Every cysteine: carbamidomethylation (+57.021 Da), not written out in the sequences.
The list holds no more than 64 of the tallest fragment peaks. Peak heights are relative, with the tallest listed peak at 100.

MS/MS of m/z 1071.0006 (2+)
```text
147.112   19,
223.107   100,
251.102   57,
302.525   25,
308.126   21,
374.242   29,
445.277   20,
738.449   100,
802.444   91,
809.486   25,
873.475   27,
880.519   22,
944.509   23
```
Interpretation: SYGTFDDTFYAAPM(ox)LANLK (very likely)
Cleavages seen: 8 of 18
Observed mass: 2139.987 Da
Identified fragments:
```text
147.112   19 (y1),
223.107   100 (a2),
251.102   57 (b2),
302.525   25 (?),
308.126   21 (b3),
374.242   29 (y3),
445.277   20 (y4),
738.449   100 (y7-CH4SO),
802.444   91 (y7),
809.486   25 (y8-CH4SO),
873.475   27 (y8),
880.519   22 (y9-CH4SO),
944.509   23 (y9)
```

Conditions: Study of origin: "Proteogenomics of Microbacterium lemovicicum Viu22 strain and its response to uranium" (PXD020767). The sample was sourced from Microbacterium sp. LEw-1055. Sample conditions: strain: Viu22. Proteins were digested with trypsin. For these measurements the instrument was Q Exactive HF.